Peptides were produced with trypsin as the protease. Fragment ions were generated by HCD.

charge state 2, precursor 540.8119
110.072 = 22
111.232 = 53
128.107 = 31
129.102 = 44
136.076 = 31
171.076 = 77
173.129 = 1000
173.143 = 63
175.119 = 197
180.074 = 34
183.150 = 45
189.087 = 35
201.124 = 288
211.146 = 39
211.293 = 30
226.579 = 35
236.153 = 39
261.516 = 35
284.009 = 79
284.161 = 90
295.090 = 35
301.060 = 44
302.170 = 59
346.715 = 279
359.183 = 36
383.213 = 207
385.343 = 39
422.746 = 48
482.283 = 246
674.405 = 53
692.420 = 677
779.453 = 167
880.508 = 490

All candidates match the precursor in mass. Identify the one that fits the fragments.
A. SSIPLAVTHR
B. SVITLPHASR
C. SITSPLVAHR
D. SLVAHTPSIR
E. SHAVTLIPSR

C

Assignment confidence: almost certain
Identified fragments: y1 = 175.119; y3 = 383.213; y4 = 482.283; y6 = 692.420; y6^2+ = 346.715; y7 = 779.453; y8 = 880.508; b2 = 201.124; b3 = 302.170; b3-H2O = 284.161; a2 = 173.129; TS-H2O internal = 171.076; PL-CO internal = 183.150; TS internal = 189.087; PL internal = 211.146; imm. H = 110.072